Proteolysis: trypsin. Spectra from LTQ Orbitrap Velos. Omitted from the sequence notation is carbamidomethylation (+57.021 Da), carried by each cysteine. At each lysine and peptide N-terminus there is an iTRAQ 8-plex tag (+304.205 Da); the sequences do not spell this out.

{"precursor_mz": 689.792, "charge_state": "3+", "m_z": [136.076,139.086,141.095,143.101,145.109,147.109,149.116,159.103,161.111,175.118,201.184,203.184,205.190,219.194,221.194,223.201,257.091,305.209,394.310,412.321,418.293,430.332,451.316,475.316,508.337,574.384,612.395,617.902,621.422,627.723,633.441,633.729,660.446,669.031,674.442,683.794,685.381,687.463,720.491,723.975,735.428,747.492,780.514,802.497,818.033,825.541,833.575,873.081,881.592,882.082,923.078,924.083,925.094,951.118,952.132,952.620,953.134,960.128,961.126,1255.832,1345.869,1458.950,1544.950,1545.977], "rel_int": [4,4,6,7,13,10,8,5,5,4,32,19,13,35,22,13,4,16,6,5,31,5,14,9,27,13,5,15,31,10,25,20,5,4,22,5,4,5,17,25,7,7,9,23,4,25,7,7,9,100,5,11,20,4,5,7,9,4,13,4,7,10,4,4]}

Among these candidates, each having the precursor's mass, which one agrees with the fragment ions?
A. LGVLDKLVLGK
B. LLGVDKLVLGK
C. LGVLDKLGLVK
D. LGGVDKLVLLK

A - LGVLDKLVLGK. A count of matched b and y ions gives 17 for A, 14 for B, 13 for C and 4 for D.

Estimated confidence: 0.99
Peak annotations: {"305.209": "intact tag", "418.293": "b1+", "451.316": "y1+", "475.316": "b2+", "508.337": "y2+", "574.384": "b3+", "617.902": "b6++", "621.422": "y3+", "633.441": "y6++", "674.442": "b7++", "683.794": "prec-H2O+++", "687.463": "b4+", "720.491": "y4+", "723.975": "b8++", "747.492": "y8++", "780.514": "b9++", "802.497": "b5+", "825.541": "y10++", "833.575": "y5+"}